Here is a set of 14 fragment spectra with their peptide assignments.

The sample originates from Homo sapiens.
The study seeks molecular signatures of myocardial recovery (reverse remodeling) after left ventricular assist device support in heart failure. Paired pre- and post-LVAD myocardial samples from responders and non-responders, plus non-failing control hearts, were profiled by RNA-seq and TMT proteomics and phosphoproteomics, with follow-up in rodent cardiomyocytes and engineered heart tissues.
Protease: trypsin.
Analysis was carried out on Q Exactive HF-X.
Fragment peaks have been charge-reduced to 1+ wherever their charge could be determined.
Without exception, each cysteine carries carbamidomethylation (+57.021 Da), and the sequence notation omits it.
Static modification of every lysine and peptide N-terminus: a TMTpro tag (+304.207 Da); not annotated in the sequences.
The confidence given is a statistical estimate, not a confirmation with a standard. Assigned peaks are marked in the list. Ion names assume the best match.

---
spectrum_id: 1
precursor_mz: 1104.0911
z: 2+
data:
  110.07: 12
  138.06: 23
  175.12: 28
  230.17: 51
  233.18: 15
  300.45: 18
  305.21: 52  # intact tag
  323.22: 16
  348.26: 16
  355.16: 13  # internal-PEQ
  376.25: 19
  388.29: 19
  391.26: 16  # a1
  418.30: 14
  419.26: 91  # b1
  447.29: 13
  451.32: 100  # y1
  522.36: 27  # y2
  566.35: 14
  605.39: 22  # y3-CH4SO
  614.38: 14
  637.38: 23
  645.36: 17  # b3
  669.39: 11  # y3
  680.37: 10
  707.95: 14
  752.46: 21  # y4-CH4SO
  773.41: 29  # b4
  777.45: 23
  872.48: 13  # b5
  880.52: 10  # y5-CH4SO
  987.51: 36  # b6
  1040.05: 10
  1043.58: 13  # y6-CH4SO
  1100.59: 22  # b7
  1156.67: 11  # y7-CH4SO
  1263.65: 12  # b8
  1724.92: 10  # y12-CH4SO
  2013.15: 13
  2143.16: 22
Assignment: NPEQVDLYQFM[Oxidation]AK (99%)
Elemental formula: C87[13C]14H157N19[15N]4O29S | Protein match: Methionine--tRNA ligase, cytoplasmic (MARS1, P56192)

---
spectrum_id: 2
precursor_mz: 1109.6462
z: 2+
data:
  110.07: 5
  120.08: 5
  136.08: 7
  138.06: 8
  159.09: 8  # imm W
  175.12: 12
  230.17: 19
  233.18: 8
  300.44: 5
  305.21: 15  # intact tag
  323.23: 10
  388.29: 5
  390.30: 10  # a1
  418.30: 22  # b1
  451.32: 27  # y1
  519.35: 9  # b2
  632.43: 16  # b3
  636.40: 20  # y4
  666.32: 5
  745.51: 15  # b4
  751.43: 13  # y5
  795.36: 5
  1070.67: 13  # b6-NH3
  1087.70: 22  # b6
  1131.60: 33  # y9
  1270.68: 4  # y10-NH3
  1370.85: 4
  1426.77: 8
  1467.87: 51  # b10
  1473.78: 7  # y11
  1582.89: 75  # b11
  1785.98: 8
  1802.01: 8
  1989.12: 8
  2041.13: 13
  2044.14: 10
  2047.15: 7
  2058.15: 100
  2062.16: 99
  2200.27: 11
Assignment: ITLLWRPPADDGGAK (99%)
Elemental formula: C89[13C]14H166N22[15N]4O27 | Protein match: Titin (TTN, Q8WZ42)

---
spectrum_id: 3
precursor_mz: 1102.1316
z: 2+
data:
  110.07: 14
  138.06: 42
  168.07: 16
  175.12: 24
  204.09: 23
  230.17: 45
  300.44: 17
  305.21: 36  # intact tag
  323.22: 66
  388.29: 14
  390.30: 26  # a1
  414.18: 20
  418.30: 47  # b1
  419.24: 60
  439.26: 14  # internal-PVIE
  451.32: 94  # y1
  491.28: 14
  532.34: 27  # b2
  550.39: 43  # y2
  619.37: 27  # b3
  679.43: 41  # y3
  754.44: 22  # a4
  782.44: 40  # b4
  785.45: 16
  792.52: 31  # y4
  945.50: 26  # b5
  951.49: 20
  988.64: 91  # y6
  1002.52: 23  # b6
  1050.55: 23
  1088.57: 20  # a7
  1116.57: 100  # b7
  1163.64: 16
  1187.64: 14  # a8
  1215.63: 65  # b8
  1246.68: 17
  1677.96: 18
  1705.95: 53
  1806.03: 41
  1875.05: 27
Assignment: LNSYYGNVPVIEVK (99%)
Elemental formula: C90[13C]14H165N19[15N]4O28 | Protein match: Putative pre-mRNA-splicing factor ATP-dependent RNA helicase DHX32 (DHX32, Q7L7V1)

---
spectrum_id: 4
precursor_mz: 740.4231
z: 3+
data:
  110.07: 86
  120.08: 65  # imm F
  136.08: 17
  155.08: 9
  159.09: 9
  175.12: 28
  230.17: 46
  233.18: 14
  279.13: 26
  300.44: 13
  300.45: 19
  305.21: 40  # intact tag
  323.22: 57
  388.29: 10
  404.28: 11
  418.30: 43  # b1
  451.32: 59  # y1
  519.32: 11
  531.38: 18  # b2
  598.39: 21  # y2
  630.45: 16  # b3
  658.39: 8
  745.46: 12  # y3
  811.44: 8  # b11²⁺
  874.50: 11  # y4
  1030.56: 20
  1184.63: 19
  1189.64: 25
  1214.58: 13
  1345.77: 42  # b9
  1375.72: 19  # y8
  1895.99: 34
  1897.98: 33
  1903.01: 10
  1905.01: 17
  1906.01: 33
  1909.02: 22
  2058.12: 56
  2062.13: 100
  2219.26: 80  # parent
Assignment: LLVVDRETDEFFK (99%)
Elemental formula: C90[13C]14H165N19[15N]4O29 | Protein match: Na(+)/H(+) exchange regulatory cofactor NHE-RF1 (NHERF1, O14745)

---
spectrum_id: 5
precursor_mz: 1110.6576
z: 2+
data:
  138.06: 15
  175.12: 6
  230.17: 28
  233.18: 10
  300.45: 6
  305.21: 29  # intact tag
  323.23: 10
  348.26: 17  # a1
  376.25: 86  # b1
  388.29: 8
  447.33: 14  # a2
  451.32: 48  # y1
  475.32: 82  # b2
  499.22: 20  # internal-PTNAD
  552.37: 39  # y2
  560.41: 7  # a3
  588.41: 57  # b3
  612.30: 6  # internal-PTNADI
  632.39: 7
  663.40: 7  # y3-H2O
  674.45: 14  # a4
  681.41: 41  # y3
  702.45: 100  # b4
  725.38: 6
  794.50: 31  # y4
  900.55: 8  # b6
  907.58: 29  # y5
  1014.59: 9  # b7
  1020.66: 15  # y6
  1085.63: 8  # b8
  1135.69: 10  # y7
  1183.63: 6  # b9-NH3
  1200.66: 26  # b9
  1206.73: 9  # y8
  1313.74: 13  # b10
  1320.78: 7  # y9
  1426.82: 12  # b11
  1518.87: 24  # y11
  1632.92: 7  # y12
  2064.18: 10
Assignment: AVLNPTNADILIETK (99%)
Elemental formula: C87[13C]14H172N20[15N]4O30 | Protein match: Inositol 1,4,5-trisphosphate-gated calcium channel ITPR1 (ITPR1, Q14643)

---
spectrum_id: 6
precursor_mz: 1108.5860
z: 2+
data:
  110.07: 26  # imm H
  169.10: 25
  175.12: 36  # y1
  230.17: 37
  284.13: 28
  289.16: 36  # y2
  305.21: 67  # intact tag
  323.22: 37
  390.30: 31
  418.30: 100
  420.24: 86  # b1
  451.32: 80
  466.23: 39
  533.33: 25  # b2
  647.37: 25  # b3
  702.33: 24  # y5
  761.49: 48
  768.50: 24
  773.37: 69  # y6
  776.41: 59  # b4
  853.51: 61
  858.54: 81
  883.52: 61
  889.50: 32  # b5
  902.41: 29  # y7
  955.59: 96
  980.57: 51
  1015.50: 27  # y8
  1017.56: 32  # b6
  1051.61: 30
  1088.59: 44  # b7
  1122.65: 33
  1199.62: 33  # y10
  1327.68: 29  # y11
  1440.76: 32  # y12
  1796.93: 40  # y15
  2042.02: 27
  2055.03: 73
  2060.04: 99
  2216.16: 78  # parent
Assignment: DLNELQALIEAHFENR (99%)
Elemental formula: C91[13C]7H155N25[15N]2O31 | Protein match: Troponin T, cardiac muscle (TNNT2, P45379)

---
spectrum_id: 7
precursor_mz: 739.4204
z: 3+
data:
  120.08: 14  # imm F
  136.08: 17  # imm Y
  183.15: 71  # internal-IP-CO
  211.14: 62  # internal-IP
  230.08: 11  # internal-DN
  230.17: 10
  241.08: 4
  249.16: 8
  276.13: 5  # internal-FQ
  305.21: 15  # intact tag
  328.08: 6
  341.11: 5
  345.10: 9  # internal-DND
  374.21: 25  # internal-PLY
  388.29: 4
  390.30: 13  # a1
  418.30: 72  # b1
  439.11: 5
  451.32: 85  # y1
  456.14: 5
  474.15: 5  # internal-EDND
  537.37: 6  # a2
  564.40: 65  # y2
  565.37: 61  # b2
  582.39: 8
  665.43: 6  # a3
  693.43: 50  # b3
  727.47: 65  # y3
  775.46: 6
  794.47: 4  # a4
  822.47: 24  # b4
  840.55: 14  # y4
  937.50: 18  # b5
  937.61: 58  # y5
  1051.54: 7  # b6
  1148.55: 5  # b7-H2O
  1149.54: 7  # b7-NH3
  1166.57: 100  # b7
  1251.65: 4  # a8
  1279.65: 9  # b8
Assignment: LFQEDNDIPLYLK (99%)
Elemental formula: C91[13C]14H164N18[15N]4O29 | Protein match: Cytochrome c oxidase subunit 7A1, mitochondrial (COX7A1, P24310)

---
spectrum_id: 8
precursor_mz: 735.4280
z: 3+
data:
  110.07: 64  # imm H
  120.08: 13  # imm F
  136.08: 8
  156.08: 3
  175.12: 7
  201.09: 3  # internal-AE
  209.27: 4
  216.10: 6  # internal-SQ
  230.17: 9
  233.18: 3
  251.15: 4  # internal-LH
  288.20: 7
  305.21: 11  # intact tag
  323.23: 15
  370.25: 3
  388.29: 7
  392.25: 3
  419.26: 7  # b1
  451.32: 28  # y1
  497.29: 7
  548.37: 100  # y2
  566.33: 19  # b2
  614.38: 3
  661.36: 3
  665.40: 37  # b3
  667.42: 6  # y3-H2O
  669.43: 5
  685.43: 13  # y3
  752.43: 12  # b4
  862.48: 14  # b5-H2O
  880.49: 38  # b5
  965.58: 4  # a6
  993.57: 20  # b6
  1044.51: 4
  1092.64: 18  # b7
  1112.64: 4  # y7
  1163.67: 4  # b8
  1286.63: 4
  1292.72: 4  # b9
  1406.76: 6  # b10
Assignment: NFVSQIVAENLHPK (99%)
Elemental formula: C88[13C]14H164N22[15N]4O27 | Protein match: Torsin-1B (TOR1B, O14657)

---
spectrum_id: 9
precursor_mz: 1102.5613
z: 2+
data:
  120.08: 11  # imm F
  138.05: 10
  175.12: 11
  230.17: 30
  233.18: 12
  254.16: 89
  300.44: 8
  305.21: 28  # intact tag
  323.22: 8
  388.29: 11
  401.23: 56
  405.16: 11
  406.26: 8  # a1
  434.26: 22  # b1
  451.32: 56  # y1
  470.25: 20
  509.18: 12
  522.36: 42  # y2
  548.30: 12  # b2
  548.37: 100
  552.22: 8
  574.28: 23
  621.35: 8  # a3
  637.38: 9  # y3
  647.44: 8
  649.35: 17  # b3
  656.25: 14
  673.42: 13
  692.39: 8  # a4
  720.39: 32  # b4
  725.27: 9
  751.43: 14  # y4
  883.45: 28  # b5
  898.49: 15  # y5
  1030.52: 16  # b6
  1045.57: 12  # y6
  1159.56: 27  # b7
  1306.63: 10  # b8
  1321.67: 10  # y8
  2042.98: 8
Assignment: ENTAYFEFFNDAK (99%)
Elemental formula: C90[13C]14H148N18[15N]4O30 | Protein match: Dystonin (DST, Q03001)

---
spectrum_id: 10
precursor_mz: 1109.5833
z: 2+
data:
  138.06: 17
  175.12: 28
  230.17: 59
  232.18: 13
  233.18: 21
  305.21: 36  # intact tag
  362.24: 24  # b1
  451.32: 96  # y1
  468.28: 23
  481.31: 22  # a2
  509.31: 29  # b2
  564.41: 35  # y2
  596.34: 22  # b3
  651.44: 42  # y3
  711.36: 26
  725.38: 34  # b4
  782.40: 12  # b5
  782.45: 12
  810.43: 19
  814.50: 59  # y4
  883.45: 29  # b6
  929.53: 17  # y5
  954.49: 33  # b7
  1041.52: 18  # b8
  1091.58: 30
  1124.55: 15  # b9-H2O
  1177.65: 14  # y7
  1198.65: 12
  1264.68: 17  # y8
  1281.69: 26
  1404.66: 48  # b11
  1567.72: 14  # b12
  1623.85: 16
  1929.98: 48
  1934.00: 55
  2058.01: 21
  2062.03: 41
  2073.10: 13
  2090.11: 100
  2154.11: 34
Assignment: GFSEGTASTFDYSLK (99%)
Elemental formula: C88[13C]14H154N18[15N]4O32 | Protein match: Intermembrane lipid transfer protein VPS13C (VPS13C, Q709C8)

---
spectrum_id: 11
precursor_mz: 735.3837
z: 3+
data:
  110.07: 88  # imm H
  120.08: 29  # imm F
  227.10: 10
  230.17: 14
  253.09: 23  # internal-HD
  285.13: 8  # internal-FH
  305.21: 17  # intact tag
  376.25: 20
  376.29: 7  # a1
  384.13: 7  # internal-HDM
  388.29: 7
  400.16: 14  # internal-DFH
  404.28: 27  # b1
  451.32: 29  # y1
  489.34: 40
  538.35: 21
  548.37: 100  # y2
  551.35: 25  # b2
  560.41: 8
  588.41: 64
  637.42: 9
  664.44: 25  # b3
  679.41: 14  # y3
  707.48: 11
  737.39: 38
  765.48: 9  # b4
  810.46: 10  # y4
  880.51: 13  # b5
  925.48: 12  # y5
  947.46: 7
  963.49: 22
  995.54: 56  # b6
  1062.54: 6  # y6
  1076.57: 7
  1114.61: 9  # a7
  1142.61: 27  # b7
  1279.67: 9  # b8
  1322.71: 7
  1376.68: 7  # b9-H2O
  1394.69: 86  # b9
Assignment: VFITDDFHDMMPK (99%)
Elemental formula: C88[13C]14H156N18[15N]4O27S2 | Protein match: Endoplasmin (HSP90B1, P14625)

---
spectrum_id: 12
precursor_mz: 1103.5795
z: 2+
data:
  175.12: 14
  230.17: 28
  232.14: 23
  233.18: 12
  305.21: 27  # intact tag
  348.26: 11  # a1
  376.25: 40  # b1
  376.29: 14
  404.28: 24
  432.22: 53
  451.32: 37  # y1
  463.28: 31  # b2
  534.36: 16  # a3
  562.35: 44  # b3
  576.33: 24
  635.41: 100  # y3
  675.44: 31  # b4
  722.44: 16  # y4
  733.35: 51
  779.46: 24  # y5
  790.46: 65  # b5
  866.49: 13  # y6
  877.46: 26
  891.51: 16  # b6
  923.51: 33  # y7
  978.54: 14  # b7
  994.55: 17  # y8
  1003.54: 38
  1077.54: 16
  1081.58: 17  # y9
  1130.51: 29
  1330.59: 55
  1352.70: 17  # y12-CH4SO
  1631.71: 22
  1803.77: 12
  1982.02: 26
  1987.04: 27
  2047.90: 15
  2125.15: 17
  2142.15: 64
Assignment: ASVLDTSM[Oxidation]SAGSGSPSK (99%)
Elemental formula: C79[13C]14H158N20[15N]4O34S | Protein match: LIM and calponin homology domains-containing protein 1 (LIMCH1, Q9UPQ0)

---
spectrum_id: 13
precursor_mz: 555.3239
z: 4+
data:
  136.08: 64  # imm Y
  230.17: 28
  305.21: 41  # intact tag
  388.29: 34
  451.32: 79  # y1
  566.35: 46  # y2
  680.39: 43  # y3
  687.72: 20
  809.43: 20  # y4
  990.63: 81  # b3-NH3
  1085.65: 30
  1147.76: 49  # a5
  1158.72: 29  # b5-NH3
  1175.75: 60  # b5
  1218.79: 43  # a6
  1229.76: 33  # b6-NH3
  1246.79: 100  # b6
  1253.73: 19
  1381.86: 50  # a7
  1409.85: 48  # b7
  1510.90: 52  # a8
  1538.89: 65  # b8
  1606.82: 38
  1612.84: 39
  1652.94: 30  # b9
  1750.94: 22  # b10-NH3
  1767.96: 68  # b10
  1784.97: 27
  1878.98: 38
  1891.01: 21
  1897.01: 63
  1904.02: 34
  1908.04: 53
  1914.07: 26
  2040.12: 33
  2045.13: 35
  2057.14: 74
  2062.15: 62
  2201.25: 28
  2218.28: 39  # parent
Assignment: RKNPAAYENDK (99%)
Elemental formula: C79[13C]21H163N21[15N]6O28 | Protein match: Cytochrome b-c1 complex subunit 8 (UQCRQ, O14949)

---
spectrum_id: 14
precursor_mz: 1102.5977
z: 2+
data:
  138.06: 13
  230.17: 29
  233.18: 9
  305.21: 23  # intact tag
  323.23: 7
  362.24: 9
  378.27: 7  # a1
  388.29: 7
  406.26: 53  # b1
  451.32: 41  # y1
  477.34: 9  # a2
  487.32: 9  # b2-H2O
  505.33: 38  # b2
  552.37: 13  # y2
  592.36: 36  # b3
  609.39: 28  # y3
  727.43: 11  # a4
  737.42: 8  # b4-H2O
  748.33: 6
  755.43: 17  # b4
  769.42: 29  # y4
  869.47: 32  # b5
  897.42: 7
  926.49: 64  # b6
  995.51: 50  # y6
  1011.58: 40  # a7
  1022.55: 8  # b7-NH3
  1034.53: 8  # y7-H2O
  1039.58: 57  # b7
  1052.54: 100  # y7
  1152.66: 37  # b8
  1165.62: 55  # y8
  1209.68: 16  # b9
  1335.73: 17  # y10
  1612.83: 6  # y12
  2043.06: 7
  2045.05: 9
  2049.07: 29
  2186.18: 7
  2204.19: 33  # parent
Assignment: TVSYNGILGPECGTK (99%)
Elemental formula: C84[13C]14H160N20[15N]4O30S | Protein match: Protein-glutamine gamma-glutamyltransferase 2 (TGM2, P21980)